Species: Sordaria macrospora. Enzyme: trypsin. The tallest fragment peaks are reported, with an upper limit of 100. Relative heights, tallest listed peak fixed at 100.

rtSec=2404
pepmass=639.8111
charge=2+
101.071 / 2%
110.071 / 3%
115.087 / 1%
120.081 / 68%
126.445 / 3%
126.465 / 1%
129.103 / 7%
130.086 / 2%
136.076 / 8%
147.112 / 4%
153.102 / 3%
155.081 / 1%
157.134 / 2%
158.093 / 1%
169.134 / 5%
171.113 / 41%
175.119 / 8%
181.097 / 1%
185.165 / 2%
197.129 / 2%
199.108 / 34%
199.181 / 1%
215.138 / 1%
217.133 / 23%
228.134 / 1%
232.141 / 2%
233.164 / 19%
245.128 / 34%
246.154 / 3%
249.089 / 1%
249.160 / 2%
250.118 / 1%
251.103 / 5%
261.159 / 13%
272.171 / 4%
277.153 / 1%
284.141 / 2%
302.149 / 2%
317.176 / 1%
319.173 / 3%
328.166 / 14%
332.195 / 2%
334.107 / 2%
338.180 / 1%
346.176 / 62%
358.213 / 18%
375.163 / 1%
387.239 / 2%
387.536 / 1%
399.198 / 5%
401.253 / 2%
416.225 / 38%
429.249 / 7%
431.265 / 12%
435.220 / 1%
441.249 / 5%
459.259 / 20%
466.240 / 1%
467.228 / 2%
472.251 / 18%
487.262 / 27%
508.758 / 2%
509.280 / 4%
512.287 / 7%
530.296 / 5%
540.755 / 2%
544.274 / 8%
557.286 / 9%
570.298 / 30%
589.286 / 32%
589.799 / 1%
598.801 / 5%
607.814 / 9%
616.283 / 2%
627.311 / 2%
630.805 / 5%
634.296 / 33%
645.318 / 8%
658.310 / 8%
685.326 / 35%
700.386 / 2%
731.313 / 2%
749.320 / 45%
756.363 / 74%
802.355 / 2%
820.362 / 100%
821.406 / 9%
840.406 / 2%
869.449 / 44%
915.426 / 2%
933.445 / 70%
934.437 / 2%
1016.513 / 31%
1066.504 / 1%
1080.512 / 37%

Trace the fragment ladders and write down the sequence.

Precursor m/z = 639.8111, charge = 2+, neutral mass = 1277.608 Da.

y series, reading in from the C-terminus, initial value water plus a proton (19.018):
y1 175.119: +156.101 = R
y2 232.141: +57.022 = G
y3 319.173: +87.032 = S
y4 416.225: +97.052 = P
y5 487.262: +71.037 = A
y6 634.296: +147.034 = M(+15.99)
y7 749.320: +115.024 = D
y8 820.362: +71.042 = A
y9 933.445: +113.083 = L/I
y10 1080.512: +147.067 = F
Interval from the last y ion to the full peptide (MH+): 198.10 = a gap consistent with P + T

We read the b series from the N-terminus, starting from a proton (1.007):
b2 199.108: +198.101 = a gap consistent with P + T
b3 346.176: +147.068 = F
b4 459.259: +113.083 = L/I
b5 530.296: +71.037 = A
b6 645.318: +115.022 = D

What the steps support is [gap 198.101]FLADM(+15.99)APSGR; they leave the rest open. L stands for leucine or isoleucine, which have the same mass.

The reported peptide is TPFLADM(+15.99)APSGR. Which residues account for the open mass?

TP weighs 198.100, for the gap of 198.101.
The whole peptide comes to 1277.607 Da, against 1277.608 measured.

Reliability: 0.99
What each peak is: F immonium 120.081; y1-NH3 158.093; a2 171.113; y1 175.119; b2-H2O 181.097; b2 199.108; int. PF-CO 217.133; y2 232.141; int. FL-CO 233.164; int. PF 245.128; int. FL 261.159; y3-NH3 302.149; y3 319.173; b3-H2O 328.166; int. FLA 332.195; int. ADM(+15.99) 334.107; b3 346.176; int. PFL 358.213; y7++ 375.163; y4-NH3 399.198; y4 416.225; int. PFLA 429.249; a4 431.265; b4-H2O 441.249; b4 459.259; y9++ 467.228; y5 487.262; y10-CH4SO++ 508.758; b5-H2O 512.287; b5 530.296; y10++ 540.755; int. PFLAD 544.274; y11-CH4SO++ 557.286; y6-CH4SO 570.298; y11++ 589.286; p-CH4SO++ 607.814; y6-H2O 616.283; b6-H2O 627.311; p-H2O++ 630.805; y6 634.296; b6 645.318; y7-CH4SO 685.326; y7-H2O 731.313; y7 749.320; y8-CH4SO 756.363; y8-H2O 802.355; y8 820.362; y9-CH4SO 869.449; y9-H2O 915.426; y9 933.445; y10-CH4SO 1016.513; y10 1080.512